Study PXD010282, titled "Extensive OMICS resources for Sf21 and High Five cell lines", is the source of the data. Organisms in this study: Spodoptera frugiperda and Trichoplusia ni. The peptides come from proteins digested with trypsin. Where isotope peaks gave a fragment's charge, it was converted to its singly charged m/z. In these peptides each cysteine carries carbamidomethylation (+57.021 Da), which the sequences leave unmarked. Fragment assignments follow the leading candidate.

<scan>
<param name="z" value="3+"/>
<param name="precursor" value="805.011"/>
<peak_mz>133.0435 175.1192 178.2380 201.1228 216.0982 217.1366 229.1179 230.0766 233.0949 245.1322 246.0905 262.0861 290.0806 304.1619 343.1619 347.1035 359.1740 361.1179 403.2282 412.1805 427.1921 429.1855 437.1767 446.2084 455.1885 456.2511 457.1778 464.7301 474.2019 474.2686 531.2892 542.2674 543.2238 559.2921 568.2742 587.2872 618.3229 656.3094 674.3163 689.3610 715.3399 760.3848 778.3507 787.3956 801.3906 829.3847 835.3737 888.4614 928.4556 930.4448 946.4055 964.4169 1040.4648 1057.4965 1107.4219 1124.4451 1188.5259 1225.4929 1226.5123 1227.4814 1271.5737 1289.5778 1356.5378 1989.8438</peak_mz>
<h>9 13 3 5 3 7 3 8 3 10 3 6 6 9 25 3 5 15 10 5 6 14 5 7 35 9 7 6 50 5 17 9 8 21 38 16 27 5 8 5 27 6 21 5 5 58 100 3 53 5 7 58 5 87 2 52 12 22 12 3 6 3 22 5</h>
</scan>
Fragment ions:
175.1192 → y1+ +R
304.1619 → y2+ +E
403.2282 → y3+ +V
474.2686 → y4+ +A
531.2892 → y5+ +G
618.3229 → y6+ +S
778.3507 → y7+ +C
835.3737 → y8+ +G
964.4169 → y9+ +E
1124.4451 → y10+ +C
1225.4929 → y11+ +T
1356.5378 → y12+ +M
455.1885 → b4+
568.2742 → b5+ +I
715.3399 → b6+ +F
829.3847 → b7+ +N
928.4556 → b8+ +V
464.7301 → b8++
1057.4965 → b9+ +E
1188.5259 → b10+ +M
1289.5778 → b11+ +T
456.2511 → y4-H2O+
946.4055 → y9-H2O+
474.2019 → y9-NH3++
1107.4219 → y10-NH3+
437.1767 → b4-H2O+
1040.4648 → b9-NH3+
1271.5737 → b11-H2O+
427.1921 → a4+
801.3906 → a7+
201.1228 → internal VE-CO
216.0982 → internal SGA
229.1179 → internal VE
233.0949 → internal MT
262.0861 → internal TC
290.0806 → internal CE
343.1619 → internal NVE
347.1035 → internal CEG
133.0435 → Imm-C(cam)
Peptide matches:
* [Acetyl]-SSTHIFNVEMTCEGCSGAVER - 0.99
Mods: acetylation on the N-terminus
Molecular formula: C97H153N29O37S3
Monoisotopic mass: 2412.0144 Da
Explained intensity: 81%
Bond coverage: 17 of 20